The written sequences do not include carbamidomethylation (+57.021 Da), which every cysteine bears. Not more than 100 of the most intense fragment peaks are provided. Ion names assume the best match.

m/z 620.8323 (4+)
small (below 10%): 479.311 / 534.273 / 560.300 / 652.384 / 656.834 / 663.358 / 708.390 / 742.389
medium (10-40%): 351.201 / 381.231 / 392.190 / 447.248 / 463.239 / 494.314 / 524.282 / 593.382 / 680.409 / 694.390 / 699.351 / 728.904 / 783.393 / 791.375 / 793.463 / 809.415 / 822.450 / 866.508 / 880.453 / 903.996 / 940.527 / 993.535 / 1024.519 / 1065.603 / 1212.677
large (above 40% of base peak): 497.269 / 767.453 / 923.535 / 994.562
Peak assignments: {"y3 +HPK": 381.231, "y4 +L": 494.314, "y5 +V": 593.382, "y6 +S": 680.409, "y7 +S": 767.453, "y8 +V": 866.508, "y9 +G": 923.535, "y10 +A": 994.562, "y11 +A": 1065.603, "y12 +F": 1212.677, "y14++ +PF": 728.904, "y18++": 903.996, "b11": 1024.519, "b14-H2O++": 699.351, "int(PGPV)": 351.201, "int(PFFA)": 463.239, "int(PFFAA)": 534.273}
Hits: {"GSASDQKPGPVPFFAAGVSSVLHPK": 0.99}
Modifications: none; Elemental formula: C113H174N30O33; Precursor mass error: +5.7 ppm; Matched intensity: 58%; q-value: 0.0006; Precursor neutral mass: 2479.300 Da

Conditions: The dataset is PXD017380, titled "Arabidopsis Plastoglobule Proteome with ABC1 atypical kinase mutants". The sample derives from Arabidopsis thaliana. Enzyme: trypsin. What were the spectra measured on? Q Exactive.